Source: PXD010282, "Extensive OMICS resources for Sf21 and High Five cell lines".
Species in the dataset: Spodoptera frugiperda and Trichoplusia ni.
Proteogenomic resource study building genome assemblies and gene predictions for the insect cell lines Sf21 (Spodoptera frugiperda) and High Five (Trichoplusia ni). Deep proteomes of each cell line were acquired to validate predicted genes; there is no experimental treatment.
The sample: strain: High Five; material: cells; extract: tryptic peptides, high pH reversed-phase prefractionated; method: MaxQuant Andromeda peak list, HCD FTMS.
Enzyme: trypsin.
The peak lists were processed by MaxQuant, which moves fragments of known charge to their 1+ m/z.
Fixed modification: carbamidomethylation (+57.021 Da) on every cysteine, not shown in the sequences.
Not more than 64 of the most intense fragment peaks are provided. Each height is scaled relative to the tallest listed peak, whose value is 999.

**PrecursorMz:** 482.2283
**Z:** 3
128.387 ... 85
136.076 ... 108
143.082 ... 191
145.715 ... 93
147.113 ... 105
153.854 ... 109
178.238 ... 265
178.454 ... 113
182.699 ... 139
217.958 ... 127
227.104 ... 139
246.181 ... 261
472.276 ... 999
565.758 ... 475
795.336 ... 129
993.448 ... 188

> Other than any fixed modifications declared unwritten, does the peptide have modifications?
No reportable modification.

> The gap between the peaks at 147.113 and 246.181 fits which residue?
The observed gap, 99.068, agrees with the residue mass of valine (V), 99.068.

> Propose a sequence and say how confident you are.
- AATAHYENDPEVK - 99%

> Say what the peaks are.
[(147.113, "y1"), (246.181, "y2"), (472.276, "y4"), (993.448, "y8"), (565.758, "y9++"), (143.082, "b2"), (227.104, "internal PE"), (136.076, "imm(Y)")]

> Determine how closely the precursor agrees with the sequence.
Calculated m/z: 482.2283; error: 0.0 ppm.

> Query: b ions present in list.
b2.

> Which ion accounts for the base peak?
At m/z 472.276: y4, corresponding to the last 4 residues (PEVK), charge 1+.